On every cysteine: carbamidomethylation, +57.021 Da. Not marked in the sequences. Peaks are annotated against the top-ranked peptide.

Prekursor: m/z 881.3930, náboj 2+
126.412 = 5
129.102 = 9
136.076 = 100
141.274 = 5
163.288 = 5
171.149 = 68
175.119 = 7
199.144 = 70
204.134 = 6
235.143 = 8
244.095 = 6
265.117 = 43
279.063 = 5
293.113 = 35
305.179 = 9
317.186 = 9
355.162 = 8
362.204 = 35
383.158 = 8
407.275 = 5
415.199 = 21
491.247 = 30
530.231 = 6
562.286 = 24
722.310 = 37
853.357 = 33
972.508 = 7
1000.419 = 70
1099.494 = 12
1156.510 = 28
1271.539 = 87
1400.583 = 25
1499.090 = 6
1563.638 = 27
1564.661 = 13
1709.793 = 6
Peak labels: 204.134 (y_2 +GK) | 305.179 (y_3 +T) | 562.286 (y_6 +AEG) | 722.310 (y_7 +C) | 853.357 (y_8 +M) | 1000.419 (y_9 +F) | 1099.494 (y_10 +V) | 1156.510 (y_11 +G) | 1563.638 (y_14 +YEN[+0.9840]) | 199.144 (b_2 +VV) | 362.204 (b_3 +Y) | 491.247 (b_4 +E) | 1271.539 (b_11) | 1400.583 (b_12 +E) | 129.102 (y_1-H2O) | 171.149 (a_2) | 265.117 (int YE-CO) | 293.113 (int YE) | 136.076 (imm(Y))
Best candidate: VVYEN[+0.9840]GVFMCAEGTGK
Estimated probability: 99%
Matched intensity: 85%; Bond coverage: 13 of 15; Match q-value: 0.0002; Protein match: Dihydropyrimidinase-related protein 5 (Dpysl5, Q9EQF6); Residues: 445-460; Organism: Mus musculus

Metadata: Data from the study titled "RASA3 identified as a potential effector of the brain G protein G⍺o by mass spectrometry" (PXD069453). The sample was obtained from Mus musculus. Conditions of this sample: material: whole brain lysate immunoprecipitate; treatment: anti-Gαo IP, GTPγS; dose: 100 µM nucleotide; extract: gel plug in-gel tryptic digest. The peptides come from proteins digested with trypsin. The instrument was Q Exactive Plus, and the fragmentation method was HCD.